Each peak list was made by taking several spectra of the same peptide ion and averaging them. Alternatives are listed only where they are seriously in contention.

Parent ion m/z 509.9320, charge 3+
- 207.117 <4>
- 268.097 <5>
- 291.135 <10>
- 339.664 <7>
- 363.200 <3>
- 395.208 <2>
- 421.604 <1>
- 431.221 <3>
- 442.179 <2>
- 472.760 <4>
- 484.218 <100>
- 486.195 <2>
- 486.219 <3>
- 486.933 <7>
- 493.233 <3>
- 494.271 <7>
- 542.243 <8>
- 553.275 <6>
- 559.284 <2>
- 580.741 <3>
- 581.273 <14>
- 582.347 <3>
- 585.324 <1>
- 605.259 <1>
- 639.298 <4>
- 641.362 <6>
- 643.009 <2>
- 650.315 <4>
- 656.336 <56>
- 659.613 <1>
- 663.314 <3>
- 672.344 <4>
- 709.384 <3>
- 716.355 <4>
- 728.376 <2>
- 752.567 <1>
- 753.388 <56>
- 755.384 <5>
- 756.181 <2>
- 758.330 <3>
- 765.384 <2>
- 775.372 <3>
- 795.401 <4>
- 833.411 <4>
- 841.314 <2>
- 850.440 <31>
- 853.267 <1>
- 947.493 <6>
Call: HFAAGPPPPPQAGAGR
Probability: 90%
Not ruled out: none in contention
Modified residues: none
Elemental formula: C69H102N22O18
Theoretical neutral mass: 1526.7742 Da
Matched intensity: 74%
Cleavages seen: 7 of 15
Order not shown by the fragments: H1-G5, A12-R16
Assigned peaks:
| m/z | ion |
|---|---|
| 291.135 | b6^2 |
| 339.664 | b7^2 |
| 431.221 | y5 |
| 484.218 | b5 |
| 553.275 | a6 |
| 559.284 | y6 |
| 581.273 | b6 |
| 639.298 | y7-NH3 |
| 656.336 | y7 |
| 753.388 | y8 |
| 775.372 | b8 |
| 833.411 | y9-NH3 |
| 850.440 | y9 |
| 947.493 | y10 |

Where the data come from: This one is from Zea mays. Peptides were fragmented with CID.